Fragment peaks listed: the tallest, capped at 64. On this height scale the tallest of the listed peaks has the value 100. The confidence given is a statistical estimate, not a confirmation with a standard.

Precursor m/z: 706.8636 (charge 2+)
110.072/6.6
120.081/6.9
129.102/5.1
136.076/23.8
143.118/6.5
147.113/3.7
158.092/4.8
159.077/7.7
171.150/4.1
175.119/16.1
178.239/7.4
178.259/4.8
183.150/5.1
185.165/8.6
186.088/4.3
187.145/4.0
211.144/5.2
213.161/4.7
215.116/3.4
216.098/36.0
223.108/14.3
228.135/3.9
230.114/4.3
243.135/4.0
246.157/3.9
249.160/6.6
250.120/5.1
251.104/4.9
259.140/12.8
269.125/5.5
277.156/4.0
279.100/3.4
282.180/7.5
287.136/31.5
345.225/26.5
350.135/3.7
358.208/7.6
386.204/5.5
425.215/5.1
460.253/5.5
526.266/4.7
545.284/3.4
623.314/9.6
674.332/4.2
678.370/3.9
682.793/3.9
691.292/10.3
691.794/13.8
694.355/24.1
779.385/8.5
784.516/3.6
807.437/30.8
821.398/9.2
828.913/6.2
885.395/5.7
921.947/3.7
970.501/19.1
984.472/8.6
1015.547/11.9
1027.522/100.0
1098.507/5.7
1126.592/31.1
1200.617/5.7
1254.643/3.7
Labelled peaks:
imm(Y): 136.076
y1-NH3+: 158.092
b2+: 159.077
y1+: 175.119
int(GGA): 186.088
y2-NH3+: 215.116
b3+: 216.098
int(GAV): 228.135
int(YL-CO): 249.160
int(YD-CO): 251.104
a4+: 259.140
b4-H2O+: 269.125
int(YL): 277.156
int(YD): 279.100
b4+: 287.136
y3+: 345.225
int(AYD): 350.135
a5+: 358.208
b5+: 386.204
b6-H2O+: 425.215
y4+: 460.253
y5+: 623.314
y6+: 694.355
y7+: 807.437
y8+: 970.501
y9+: 1027.522
y10+: 1126.592
y12+: 1254.643
Possible peptides:
- TGGAVGYLAYDLGR, very strong
Molecular formula: C63H97N17O20
Calculated monoisotopic mass: 1411.7096 Da
Error: +2.2 ppm
Matched intensity: 66%
Bond coverage: 11 of 13
Observed mass: 1411.713 Da
Stretches of unproven order: T1-G2, L12-G13

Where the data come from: Sample species: Moorella thermoacetica ATCC 39073. Conditions of this sample: strain: ATCC 39073. Proteins were proteolysed with trypsin. Instrument: Orbitrap Fusion Lumos; fragmentation: HCD.